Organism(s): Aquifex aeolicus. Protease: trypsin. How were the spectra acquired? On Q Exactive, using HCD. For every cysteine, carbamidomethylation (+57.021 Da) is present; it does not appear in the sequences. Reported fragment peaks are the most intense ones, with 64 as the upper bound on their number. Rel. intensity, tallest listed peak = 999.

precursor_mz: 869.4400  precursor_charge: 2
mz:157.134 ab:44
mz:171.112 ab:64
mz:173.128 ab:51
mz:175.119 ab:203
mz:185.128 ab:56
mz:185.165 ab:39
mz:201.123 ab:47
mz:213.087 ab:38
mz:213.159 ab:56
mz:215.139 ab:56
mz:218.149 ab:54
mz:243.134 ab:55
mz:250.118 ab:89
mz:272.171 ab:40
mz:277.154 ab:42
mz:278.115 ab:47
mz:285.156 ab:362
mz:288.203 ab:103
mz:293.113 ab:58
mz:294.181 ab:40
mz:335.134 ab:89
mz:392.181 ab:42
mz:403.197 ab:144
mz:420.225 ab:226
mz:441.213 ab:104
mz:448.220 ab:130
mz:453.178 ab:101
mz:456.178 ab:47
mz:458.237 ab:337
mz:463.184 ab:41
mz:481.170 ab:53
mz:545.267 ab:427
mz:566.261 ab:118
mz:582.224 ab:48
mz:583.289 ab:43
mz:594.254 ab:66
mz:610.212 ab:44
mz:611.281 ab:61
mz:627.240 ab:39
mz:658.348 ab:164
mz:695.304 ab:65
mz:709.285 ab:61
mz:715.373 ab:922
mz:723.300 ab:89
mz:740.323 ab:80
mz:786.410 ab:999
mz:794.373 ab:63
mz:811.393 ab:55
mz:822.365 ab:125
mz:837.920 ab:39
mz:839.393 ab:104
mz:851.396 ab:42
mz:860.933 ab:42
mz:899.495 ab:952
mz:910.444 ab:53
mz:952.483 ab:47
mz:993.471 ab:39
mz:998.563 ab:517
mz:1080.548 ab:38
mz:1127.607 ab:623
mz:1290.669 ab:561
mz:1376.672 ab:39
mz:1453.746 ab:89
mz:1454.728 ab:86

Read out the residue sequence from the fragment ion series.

Precursor m/z 869.4400 at 2+ works out to 1736.865 Da neutral mass.

We read the y series from the C-terminus, starting from water plus a proton (19.018):
y1 175.119: +156.101 = R
y? 458.237: +283.118 = a gap that may be P + W (this step gives no order)
y? 545.267: +87.030 = S
y? 658.348: +113.081 = L/I
y? 715.373: +57.025 = G
y? 786.410: +71.037 = A
y? 899.495: +113.085 = L/I
y? 998.563: +99.068 = V
y? 1127.607: +129.044 = E
y? 1290.669: +163.062 = Y
y? 1453.746: +163.077 = Y
Gap from the last y ion to MH+: 284.13 = a gap that may be F + H (this step gives no order)

Reading from the N-terminal end, the b series starts at a proton (1.007):
b2 171.112: +170.105 = a gap that may be A + V, or G + L/I (this step gives no order)
b3 285.156: +114.044 = N
b4 448.220: +163.064 = Y
b5 611.281: +163.061 = Y
b6 740.323: +129.042 = E
b7 839.393: +99.070 = V
b8 952.483: +113.090 = L/I
b? 1080.548: +128.065 = a gap that may be Q, or A + G (this step gives no order)

That gives <gap 170.105>NYYEVLAGLS<gap 283.118>R; these steps do not settle the rest. L is written for L/I.

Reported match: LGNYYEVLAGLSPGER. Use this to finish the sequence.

170.105 Da is LG, whose residues add up to 170.106.
283.118 Da is PGE, whose residues add up to 283.117.
Whole peptide: calculated 1736.873 Da, measured 1736.865.

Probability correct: 99%
Peak assignments: {"786.410": "y8", "899.495": "y9", "715.373": "y7", "1127.607": "y11", "1290.669": "y12", "998.563": "y10", "545.267": "y5", "285.156": "b3", "458.237": "y4", "420.225": "a4", "175.119": "y1", "658.348": "y6", "448.220": "b4", "822.365": "b7-NH3", "441.213": "y4-NH3", "839.393": "b7", "1453.746": "y13", "335.134": "int GNY", "250.118": "int NY-CO", "723.300": "b6-NH3", "740.323": "b6", "594.254": "b5-NH3", "171.112": "b2", "611.281": "b5", "293.113": "int YE", "185.128": "int LA", "213.159": "int VL", "811.393": "a7", "173.128": "int LS-CO", "456.178": "int YYE", "201.123": "int LS", "278.115": "int NY", "952.483": "b8", "157.134": "int LA-CO", "583.289": "a5", "860.933": "p-NH3^2", "392.181": "int YEV", "185.165": "int VL-CO", "1080.548": "b10"}